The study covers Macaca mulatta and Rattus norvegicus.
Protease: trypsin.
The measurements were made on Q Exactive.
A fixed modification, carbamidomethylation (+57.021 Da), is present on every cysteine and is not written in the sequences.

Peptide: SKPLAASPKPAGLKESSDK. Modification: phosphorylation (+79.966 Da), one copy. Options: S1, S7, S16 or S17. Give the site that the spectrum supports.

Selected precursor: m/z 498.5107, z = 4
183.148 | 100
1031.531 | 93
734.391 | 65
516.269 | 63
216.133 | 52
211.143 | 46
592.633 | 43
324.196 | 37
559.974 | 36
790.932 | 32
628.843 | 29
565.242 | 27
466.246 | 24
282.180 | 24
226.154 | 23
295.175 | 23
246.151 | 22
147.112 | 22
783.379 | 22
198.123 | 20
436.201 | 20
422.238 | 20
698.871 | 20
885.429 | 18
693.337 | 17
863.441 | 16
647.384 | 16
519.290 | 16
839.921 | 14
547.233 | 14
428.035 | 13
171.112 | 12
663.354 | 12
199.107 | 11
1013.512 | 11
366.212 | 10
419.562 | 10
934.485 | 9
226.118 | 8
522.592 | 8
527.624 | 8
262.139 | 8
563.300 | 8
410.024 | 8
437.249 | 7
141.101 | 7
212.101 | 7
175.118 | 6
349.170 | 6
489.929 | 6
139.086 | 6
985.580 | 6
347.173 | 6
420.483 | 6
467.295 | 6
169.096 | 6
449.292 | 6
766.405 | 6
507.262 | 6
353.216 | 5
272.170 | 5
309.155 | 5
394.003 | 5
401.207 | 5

The ions b2+ at 216.133, y17+++ at 592.633 and y15++ at 783.379 fit S7 and not S1. S7 accounts for y10++ at 516.269, y12++ at 628.843 and y10+ at 1031.531, which S16 cannot do. Agreement with y10++ at 516.269, y12++ at 628.843 and y10+ at 1031.531 is found for S7 but not for S17. Modified at S7: SKPLAAS(+79.97)PKPAGLKESSDK.

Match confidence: confident, 99%
Fragment assignments:
183.15	PL-CO internal
1031.53	y10+
734.39	y15-H3PO4++
516.27	y10++
216.13	b2+
211.14	PL internal
592.63	y17+++
790.93	y16-H3PO4++
628.84	y12++
565.24	y5+
282.18	PLA internal
226.15	KP internal
295.18	b3-H2O+
147.11	y1+
783.38	y15++
198.12	b2-H2O+
436.20	y4+
698.87	y14-H3PO4++
693.34	y6+
863.44	y8+
839.92	y16++
547.23	y5-H2O+
171.11	GL internal
663.35	y13-H3PO4++
199.11	b2-NH3+
1013.51	y10-H2O+
419.56	y12+++
934.49	y9+
226.12	PAG internal
522.59	y15+++
262.14	y2+
141.10	PA-CO internal
349.17	y3+
347.17	y6++
467.30	PAGLK internal
169.10	PA internal
507.26	y10-H2O++
353.22	PLAA internal